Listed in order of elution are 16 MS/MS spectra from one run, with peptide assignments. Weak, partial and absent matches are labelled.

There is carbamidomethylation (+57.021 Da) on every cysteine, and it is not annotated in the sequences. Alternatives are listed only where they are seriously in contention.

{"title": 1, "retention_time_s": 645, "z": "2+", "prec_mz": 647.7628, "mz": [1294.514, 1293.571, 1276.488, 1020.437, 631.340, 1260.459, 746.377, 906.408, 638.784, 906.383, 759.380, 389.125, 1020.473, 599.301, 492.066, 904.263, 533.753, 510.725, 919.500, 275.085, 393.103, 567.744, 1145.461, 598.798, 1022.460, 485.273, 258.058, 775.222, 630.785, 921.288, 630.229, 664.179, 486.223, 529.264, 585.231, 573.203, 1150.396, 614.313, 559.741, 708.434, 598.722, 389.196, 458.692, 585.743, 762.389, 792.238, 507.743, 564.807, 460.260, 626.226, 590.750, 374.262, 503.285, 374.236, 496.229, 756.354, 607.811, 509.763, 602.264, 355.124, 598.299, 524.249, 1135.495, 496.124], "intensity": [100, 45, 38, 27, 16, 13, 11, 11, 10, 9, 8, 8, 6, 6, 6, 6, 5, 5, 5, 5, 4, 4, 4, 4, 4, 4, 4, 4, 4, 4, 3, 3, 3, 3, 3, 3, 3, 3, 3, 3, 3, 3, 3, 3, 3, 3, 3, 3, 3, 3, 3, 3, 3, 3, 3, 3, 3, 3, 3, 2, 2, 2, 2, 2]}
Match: CNNCDQELNK (near certain)
Fragment ions:
y(3)	374.236
y(4)	503.285
y(5)	631.340
y(6)	746.377
y(7)	906.408
y(8)	1020.437
y(8)++	510.725
y(9)++	567.744
b(2)	275.085
b(3)	389.125
b(5)	664.179
b(6)	792.238
b(7)	921.288
y(4)-H2O	485.273
y(5)-NH3	614.313
b(2)-NH3	258.058
b(6)-NH3	775.222
b(7)-NH3	904.263
precursor	1294.514
internal DQEL	486.223

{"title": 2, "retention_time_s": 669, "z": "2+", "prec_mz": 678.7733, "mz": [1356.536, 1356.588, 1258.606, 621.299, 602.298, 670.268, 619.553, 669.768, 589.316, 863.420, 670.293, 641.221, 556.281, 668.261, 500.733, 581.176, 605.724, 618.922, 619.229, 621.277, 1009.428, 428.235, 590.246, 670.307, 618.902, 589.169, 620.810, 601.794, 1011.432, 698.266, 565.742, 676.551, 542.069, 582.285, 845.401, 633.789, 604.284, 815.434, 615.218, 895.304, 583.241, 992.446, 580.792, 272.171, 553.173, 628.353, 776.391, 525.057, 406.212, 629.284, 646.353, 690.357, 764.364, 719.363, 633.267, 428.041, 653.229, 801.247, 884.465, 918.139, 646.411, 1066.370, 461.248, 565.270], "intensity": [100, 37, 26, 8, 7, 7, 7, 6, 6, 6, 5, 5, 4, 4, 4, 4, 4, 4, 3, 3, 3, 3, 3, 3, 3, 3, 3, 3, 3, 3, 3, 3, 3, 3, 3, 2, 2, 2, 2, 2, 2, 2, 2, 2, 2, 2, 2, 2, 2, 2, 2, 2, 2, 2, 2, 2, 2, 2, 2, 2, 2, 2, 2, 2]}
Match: (ac)-AY(ph)HSGYGAHGSK (very likely)
Fragment ions:
y(6)	556.281
y(10)++	500.733
b(4)	581.176
b(6)	801.247
b(9)	1066.370
b(11)++	605.724
y(9)-H2O	845.401
precursor-H2O++	669.768
precursor-NH3++	670.268
precursor	1356.536

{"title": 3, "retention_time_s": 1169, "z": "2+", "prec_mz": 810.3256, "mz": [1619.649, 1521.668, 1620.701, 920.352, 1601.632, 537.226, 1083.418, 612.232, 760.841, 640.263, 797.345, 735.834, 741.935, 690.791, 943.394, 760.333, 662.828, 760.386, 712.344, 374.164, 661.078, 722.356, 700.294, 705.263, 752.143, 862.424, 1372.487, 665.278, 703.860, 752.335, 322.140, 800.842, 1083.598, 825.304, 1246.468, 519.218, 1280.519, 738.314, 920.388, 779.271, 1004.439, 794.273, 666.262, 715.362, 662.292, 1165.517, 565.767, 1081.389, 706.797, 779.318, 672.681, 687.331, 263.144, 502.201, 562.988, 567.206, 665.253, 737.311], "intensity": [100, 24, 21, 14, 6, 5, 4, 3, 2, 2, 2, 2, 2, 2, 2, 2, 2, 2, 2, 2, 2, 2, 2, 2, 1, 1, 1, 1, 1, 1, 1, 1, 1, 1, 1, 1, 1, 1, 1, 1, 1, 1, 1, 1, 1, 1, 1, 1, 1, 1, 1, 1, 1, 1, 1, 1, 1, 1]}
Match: GTSQYYPSY(ph)SGSSR (toss-up); or GTSQYYPSYS(ph)GSSR (long shot); or GTSQYYPSYSGS(ph)SR (long shot); or GTSQYYPSYSGSS(ph)R (long shot)
The peaks do not settle the modification site.
Fragment ions for the first candidate:
y(8)	920.352
y(9)	1083.418
y(10)	1246.468
b(4)	374.164
b(5)	537.226
b(6)	700.294
b(7)	797.345
b(5)-H2O	519.218

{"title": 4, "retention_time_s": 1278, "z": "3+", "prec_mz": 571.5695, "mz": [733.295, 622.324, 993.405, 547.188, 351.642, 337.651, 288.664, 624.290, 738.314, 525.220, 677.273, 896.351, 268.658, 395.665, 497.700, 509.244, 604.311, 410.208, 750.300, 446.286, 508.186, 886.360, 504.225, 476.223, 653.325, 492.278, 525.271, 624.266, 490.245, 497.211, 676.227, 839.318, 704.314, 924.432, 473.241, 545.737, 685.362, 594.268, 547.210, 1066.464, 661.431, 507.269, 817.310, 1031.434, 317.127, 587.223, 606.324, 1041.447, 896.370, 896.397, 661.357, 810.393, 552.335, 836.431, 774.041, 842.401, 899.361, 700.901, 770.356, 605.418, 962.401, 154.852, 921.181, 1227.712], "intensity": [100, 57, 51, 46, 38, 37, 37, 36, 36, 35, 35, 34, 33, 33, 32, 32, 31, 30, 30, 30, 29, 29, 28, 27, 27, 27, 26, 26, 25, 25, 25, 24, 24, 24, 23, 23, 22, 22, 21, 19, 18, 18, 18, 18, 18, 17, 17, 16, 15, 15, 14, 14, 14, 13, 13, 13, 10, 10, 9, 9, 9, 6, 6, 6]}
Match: ESKT(ph)PPPYSVY(ph)ER (toss-up); or ES(ph)KTPPPYSVY(ph)ER (toss-up)
The peaks do not settle the modification site.
Fragment ions for the first candidate:
y(3)	547.188
y(5)	733.295
y(6)	896.351
y(7)	993.405
y(7)++	497.211
y(8)++	545.737
y(9)++	594.268
b(4)-H2O	508.186
b(5)-H3PO4	525.271
b(6)-H3PO4	622.324
b(6)-H2O++	351.642
b(8)-H2O	962.401
b(9)-H2O++	525.220
internal KT(ph)PP	504.225

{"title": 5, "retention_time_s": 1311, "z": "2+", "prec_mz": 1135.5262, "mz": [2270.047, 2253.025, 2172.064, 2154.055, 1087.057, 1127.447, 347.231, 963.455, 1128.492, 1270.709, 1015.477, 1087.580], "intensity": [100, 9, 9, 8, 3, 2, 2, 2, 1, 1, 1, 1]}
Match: ESKEEETS(ph)IDVAGKPNEVTK (long shot); or ESKEEET(ph)SIDVAGKPNEVTK (long shot); or ES(ph)KEEETSIDVAGKPNEVTK (long shot)
The peaks do not settle the modification site.
Fragment ions for the first candidate:
y(3)	347.231
y(12)	1270.709
y(17)++	963.455
b(9)-H3PO4	1015.477
precursor	2270.047

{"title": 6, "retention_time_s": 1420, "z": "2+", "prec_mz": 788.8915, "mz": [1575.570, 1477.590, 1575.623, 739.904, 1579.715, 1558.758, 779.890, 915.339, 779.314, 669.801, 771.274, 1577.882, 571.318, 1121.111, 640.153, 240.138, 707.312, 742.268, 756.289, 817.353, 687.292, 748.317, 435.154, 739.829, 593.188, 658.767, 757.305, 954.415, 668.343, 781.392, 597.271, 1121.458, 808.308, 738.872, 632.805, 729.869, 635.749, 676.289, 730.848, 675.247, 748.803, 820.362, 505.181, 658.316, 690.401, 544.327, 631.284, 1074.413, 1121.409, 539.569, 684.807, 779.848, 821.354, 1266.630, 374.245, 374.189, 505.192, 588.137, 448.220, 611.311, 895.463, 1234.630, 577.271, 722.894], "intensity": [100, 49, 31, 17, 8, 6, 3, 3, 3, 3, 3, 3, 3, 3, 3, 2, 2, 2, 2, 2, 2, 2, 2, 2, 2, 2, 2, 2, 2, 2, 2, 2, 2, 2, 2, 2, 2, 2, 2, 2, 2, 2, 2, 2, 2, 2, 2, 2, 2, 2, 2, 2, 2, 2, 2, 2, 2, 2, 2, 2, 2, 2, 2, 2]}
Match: RNSVT(ph)PLASPEPTK (toss-up); or RNSVTPLAS(ph)PEPTK (long shot)
The peaks do not settle the modification site.
Fragment ions for the first candidate:
y(5)	571.318
b(13)-NH3++	707.312
precursor-H3PO4++	739.904
precursor-H2O++	779.890

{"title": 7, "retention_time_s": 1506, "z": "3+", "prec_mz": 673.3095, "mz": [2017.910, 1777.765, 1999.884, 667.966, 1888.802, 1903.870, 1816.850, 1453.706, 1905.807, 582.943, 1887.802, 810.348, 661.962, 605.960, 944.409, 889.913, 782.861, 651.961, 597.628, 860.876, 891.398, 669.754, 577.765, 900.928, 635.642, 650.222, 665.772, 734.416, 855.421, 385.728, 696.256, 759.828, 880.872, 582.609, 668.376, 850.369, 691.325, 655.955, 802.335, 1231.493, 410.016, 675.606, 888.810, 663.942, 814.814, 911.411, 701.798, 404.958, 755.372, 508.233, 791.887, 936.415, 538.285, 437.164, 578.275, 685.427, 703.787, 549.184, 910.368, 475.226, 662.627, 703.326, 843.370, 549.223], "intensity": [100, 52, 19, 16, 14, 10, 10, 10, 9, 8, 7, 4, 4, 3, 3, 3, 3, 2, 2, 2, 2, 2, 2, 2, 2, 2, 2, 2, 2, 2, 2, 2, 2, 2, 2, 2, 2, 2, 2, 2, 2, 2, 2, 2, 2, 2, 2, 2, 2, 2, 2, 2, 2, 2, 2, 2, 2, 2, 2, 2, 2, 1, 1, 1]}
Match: DSAYQSITHY(ph)RPVSASR (likely)
Fragment ions:
y(8)++	508.233
y(12)	1453.706
y(15)+++	605.960
b(4)	437.164
b(11)++	701.798
b(14)++	843.370
y(13)-NH3++	782.861
precursor	2017.910

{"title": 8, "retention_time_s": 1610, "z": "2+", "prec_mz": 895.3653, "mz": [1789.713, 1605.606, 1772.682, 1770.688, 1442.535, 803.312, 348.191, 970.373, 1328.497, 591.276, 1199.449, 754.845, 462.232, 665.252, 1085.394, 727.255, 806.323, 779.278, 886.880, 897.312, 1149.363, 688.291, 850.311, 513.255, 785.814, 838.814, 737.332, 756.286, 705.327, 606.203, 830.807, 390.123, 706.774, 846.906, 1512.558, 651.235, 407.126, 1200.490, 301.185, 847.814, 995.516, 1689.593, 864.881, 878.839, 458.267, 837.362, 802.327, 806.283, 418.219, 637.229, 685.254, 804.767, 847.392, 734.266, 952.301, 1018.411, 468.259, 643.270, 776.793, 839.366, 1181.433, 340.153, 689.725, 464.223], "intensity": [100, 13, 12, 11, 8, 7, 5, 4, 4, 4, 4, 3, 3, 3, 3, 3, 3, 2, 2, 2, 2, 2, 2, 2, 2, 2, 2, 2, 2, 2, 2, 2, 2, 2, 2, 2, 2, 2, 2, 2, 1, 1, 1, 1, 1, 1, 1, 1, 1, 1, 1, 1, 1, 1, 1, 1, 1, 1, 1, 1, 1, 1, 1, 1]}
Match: LAYNENDNTYY(ph)AMK (toss-up); or LAYNENDNTY(ph)YAMK (toss-up)
The peaks do not settle the modification site.
Fragment ions for the first candidate:
y(7)	970.373
y(8)	1085.394
y(9)	1199.449
y(10)	1328.497
y(11)	1442.535
y(12)	1605.606
y(12)++	803.312
y(13)++	838.814
b(3)	348.191
b(4)	462.232
b(5)	591.276
b(6)	705.327
b(12)	1512.558
y(9)-H2O	1181.433
b(6)-NH3	688.291
b(7)-H2O	802.327
b(9)-NH3	1018.411
precursor	1789.713

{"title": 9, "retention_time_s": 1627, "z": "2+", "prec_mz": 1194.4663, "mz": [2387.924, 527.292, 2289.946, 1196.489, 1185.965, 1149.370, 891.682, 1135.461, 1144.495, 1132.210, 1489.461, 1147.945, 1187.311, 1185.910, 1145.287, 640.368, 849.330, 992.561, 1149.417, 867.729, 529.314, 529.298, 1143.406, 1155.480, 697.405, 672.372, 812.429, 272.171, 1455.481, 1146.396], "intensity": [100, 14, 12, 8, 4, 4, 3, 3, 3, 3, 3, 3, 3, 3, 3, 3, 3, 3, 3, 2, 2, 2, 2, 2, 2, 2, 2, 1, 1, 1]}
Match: SNCLGTDEDSQDS(ph)SDGIPSAPR (long shot); or SNCLGTDEDSQDSS(ph)DGIPSAPR (long shot); or SNCLGTDEDS(ph)QDSSDGIPSAPR (long shot); or S(ph)NCLGTDEDSQDSSDGIPSAPR (long shot)
The peaks do not settle the modification site.
Fragment ions for the first candidate:
y(2)	272.171
y(5)	527.292
y(6)	640.368
y(7)	697.405
y(8)	812.429
b(13)	1489.461
precursor-NH3++	1185.965
precursor	2387.924

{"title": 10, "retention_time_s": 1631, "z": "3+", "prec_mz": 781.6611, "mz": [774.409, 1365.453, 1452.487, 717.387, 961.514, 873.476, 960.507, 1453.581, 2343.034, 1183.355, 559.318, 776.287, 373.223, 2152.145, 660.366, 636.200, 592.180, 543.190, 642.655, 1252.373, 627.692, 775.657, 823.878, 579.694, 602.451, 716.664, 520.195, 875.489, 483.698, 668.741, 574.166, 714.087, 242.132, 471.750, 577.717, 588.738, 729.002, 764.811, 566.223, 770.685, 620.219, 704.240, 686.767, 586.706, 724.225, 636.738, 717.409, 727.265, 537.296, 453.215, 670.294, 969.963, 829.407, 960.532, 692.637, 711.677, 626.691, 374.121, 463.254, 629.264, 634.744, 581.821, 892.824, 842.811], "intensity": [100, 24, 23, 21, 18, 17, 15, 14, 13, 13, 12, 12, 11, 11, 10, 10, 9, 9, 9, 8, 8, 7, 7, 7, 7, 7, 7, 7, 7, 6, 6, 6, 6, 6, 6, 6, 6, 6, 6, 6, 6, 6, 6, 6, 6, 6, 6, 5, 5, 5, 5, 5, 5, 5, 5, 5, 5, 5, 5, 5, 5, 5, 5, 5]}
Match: RTSS(ph)TCS(ph)NESLSVGGTSVTPR (long shot); or RTS(ph)STCS(ph)NESLSVGGTSVTPR (long shot); or RTS(ph)S(ph)TCSNESLSVGGTSVTPR (long shot); or RTSST(ph)CS(ph)NESLSVGGTSVTPR (long shot)
The peaks do not settle the modification site.
Fragment ions for the first candidate:
y(5)	559.318
y(6)	660.366
y(7)	717.387
y(8)	774.409
y(9)	873.476
y(10)	960.507
y(11)++	537.296
b(9)	1183.355
b(9)++	592.180
b(16)++	892.824
y(10)-H2O++	471.750
b(9)-H3PO4++	543.190
b(10)-H2O	1252.373
b(10)-H3PO4++	586.706
b(10)-H2O++	626.691
b(11)-H2O	1365.453
b(12)-H2O	1452.487
b(12)-H3PO4++	686.767
b(14)-H3PO4++	764.811
precursor-H2O+++	775.657

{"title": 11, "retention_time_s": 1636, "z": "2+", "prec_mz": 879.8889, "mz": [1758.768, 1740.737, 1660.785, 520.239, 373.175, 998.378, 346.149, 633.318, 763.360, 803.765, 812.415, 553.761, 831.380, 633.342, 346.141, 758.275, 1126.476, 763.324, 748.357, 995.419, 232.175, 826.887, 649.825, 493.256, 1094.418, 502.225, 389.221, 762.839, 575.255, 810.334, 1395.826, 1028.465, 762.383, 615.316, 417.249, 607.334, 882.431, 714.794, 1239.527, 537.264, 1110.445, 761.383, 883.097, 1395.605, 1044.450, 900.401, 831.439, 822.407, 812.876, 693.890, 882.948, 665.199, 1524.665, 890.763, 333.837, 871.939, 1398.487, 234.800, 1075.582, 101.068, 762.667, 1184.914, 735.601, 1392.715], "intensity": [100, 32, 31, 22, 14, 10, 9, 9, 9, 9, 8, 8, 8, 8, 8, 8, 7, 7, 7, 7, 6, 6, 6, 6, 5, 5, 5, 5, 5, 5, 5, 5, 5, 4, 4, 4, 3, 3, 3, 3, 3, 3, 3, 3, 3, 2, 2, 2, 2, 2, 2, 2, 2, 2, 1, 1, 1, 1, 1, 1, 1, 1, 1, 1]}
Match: FSEGVLQS(ph)PSQDQEK (very likely)
Fragment ions:
y(7)	831.380
y(8)	998.378
y(10)	1239.527
y(12)	1395.605
y(13)	1524.665
y(13)++	762.839
b(5)	520.239
b(6)	633.318
b(7)	761.383
y(8)-H3PO4	900.401
y(9)-H3PO4	1028.465
b(3)-H2O	346.141
b(5)-H2O	502.225
b(6)-H2O	615.316

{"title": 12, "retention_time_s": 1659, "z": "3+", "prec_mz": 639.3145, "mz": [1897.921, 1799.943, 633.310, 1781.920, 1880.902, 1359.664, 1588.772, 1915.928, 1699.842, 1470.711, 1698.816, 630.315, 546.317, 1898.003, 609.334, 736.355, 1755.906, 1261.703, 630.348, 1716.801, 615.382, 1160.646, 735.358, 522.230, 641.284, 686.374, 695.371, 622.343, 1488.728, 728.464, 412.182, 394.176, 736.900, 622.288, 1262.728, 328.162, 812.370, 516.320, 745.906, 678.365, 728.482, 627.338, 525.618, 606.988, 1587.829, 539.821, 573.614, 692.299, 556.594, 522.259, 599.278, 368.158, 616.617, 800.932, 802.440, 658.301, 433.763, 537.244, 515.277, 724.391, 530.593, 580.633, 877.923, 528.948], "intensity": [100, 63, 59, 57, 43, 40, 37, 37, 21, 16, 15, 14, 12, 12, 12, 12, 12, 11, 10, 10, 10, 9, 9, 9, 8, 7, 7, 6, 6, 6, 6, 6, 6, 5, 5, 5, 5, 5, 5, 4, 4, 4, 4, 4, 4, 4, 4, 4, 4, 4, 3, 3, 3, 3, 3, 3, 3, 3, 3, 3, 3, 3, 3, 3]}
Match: QAQTQTS(ph)PEHLVLQQK (very likely)
Fragment ions:
y(4)	516.320
y(5)	615.382
y(6)	728.464
y(9)++	546.317
y(11)	1359.664
y(13)	1588.772
b(3)	328.162
y(10)-H3PO4	1160.646
y(11)-H3PO4	1261.703
y(12)-NH3	1470.711
y(12)-H3PO4++	695.371
y(12)-H2O++	735.358
y(13)-H3PO4++	745.906
y(14)-H2O	1698.816
b(4)-NH3	412.182
b(6)-NH3	641.284
b(12)-NH3++	692.299
b(14)-H2O++	812.370
precursor-H2O+++	633.310
precursor	1915.928

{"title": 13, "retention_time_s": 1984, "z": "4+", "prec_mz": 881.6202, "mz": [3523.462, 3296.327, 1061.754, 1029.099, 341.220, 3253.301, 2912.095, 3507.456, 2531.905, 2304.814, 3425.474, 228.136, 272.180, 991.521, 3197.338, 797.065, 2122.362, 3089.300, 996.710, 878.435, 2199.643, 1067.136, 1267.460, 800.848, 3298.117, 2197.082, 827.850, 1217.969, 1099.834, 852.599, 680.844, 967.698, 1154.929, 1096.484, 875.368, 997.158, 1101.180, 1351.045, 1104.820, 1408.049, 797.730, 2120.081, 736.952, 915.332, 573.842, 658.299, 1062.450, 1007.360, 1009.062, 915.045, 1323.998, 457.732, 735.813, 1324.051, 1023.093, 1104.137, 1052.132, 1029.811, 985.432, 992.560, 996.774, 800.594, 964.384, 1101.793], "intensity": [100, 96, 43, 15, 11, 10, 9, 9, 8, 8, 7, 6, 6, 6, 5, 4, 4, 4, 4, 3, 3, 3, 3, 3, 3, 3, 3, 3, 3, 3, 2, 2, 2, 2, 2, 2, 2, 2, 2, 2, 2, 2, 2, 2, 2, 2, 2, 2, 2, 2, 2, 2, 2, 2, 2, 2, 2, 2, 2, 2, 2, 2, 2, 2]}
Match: VQIPVSRPDPEPVS(ph)DNEEDSY(ph)DEEIHDPR (long shot); or VQIPVSRPDPEPVSDNEEDS(ph)Y(ph)DEEIHDPR (long shot); or VQIPVSRPDPEPVS(ph)DNEEDS(ph)YDEEIHDPR (long shot)
The peaks do not settle the modification site.
Fragment ions for the first candidate:
y(20)	2531.905
y(21)++	1323.998
y(22)+++	915.332
y(26)+++	1061.754
y(27)	3296.327
b(2)	228.136
b(3)	341.220
b(9)	992.560
precursor	3523.462

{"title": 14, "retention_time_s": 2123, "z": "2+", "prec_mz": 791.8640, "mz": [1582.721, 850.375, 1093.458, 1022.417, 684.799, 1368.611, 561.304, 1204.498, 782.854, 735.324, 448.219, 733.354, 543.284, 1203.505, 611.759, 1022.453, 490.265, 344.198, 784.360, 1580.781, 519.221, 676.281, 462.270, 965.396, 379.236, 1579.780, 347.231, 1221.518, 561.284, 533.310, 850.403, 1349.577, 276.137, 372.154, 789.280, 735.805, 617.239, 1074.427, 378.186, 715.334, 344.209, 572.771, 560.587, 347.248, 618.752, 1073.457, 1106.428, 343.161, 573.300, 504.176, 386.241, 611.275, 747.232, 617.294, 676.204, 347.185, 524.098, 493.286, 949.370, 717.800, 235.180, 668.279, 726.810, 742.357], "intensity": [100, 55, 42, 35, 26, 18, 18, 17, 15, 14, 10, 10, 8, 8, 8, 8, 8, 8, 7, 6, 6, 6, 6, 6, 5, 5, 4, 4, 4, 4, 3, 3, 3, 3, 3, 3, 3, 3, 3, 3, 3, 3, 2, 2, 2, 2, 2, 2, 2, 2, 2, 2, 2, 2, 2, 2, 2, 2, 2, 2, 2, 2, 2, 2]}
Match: LTFQAGDPYY(ph)ISK (toss-up); or LTFQAGDPY(ph)YISK (toss-up)
The peaks do not settle the modification site.
Fragment ions for the first candidate:
y(3)	347.231
y(6)	850.375
y(7)	965.396
y(8)	1022.417
y(9)	1093.458
y(10)	1221.518
y(10)++	611.275
y(11)	1368.611
y(11)++	684.799
y(12)++	735.324
b(4)	490.265
b(5)	561.304
b(7)	733.354
b(11)	1349.577
y(10)-H2O	1203.505
y(10)-NH3	1204.498
y(11)-NH3++	676.281
y(12)-NH3++	726.810
b(3)-H2O	344.198
b(5)-H2O	543.284
b(7)-H2O	715.334
a(4)	462.270
a(5)	533.310
precursor-H2O++	782.854
precursor	1582.721
internal FQ	276.137
internal QAGD	372.154
internal TFQA	448.219
internal PYY(ph)I	617.239

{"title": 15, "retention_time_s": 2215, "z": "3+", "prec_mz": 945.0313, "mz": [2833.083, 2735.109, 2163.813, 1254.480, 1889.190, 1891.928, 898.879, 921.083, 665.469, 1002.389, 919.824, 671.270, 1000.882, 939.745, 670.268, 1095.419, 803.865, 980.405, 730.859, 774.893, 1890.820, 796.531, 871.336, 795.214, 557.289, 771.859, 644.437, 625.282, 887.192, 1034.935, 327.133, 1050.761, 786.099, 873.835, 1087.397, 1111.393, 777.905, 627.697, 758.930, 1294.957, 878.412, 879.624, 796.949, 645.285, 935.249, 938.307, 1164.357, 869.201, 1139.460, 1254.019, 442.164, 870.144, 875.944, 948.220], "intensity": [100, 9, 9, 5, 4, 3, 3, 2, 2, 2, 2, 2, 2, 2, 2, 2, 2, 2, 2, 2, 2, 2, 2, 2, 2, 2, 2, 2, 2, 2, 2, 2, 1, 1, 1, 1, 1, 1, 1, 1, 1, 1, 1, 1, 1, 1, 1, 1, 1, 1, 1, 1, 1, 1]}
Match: YYDDIYFDS(ph)DSEDEDRAVQVT(ph)K (toss-up); or YYDDIYFDSDS(ph)EDEDRAVQVT(ph)K (long shot); or YYDDIYFDS(ph)DS(ph)EDEDRAVQVTK (long shot)
The peaks do not settle the modification site.
Fragment ions for the first candidate:
y(16)++	1000.882
y(17)	2163.813
b(2)	327.133
b(3)	442.164
b(5)	670.268
b(7)	980.405
b(8)	1095.419
precursor	2833.083

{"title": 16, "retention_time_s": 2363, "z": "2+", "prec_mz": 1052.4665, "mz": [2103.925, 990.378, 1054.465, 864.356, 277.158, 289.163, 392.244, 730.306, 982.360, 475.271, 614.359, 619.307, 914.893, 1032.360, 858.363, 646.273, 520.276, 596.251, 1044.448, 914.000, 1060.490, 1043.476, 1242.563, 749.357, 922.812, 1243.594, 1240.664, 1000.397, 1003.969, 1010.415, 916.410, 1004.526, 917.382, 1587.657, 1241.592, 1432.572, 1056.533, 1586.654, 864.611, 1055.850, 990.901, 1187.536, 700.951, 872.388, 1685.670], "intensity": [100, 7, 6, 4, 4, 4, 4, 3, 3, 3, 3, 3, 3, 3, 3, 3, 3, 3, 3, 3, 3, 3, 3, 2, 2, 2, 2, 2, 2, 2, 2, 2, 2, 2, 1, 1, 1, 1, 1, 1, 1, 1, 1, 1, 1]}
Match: LYLEDDDPVQAEAY(ph)INR (very likely)
Fragment ions:
y(2)	289.163
y(7)	916.410
y(8)	1044.448
b(2)	277.158
b(7)	864.356
b(9)	1060.490
b(11)-H2O	1241.592
b(11)-NH3	1242.563
b(14)-NH3	1685.670
precursor-H2O++	1043.476
precursor	2103.925

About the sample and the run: Sample source (organism): Homo sapiens. Sample details: strain: HEK293T; material: cell lysate; extract: TiO2 phosphopeptide enrichment. The peptides come from proteins digested with trypsin.